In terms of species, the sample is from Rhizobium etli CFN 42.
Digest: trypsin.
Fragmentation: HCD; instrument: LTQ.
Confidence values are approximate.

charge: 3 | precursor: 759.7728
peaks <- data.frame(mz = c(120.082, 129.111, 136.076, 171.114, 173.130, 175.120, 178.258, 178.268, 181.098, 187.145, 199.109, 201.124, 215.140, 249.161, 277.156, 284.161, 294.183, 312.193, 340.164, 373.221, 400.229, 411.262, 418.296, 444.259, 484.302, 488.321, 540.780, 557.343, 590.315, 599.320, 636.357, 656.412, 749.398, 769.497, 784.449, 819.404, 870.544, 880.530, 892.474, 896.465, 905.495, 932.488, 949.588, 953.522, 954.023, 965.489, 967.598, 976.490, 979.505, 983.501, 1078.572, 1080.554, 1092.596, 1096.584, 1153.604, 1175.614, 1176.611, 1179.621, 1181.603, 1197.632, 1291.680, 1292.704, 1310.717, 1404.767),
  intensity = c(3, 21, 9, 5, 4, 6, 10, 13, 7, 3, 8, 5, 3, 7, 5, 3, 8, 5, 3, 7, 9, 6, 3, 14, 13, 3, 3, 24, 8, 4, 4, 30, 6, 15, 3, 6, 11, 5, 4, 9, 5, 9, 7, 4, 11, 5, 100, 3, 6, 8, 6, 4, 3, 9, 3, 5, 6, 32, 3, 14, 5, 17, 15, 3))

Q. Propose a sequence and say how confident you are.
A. VTSPNHLFSITIPTIVIAPTR, 99%

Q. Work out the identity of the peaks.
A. 175.120 = y1, 373.221 = y3, 444.259 = y4, 557.343 = y5, 656.412 = y6, 769.497 = y7, 870.544 = y8, 967.598 = y9, 484.302 = y9(2+), 201.124 = b2, 749.398 = b7, 896.465 = b8, 983.501 = b9, 1096.584 = b10, 1197.632 = b11, 599.320 = b11(2+), 1310.717 = b12, 949.588 = y9-18, 965.489 = b9-18, 1078.572 = b10-18, 1179.621 = b11-18, 590.315 = b11-18(2+), 1292.704 = b12-18, 173.130 = a2, 171.114 = internal-PT-28, 181.098 = internal-PT-18, 187.145 = internal-IT-28, 199.109 = internal-PT, 215.140 = internal-IT, 294.183 = internal-TIP-18, 312.193 = internal-TIP, 411.262 = internal-PTIV, 120.082 = F immonium

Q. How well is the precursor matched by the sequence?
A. theoretical_mz=759.7704; error=+3.2 ppm.

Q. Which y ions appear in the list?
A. y1, y3, y4, y5, y6, y7, y8 and y9.

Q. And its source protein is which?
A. Lysophospholipase L2 protein (pldB, Q2K4A8), residues 238 to 258.

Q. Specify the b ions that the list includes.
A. b2, b7, b8, b9, b10, b11 and b12.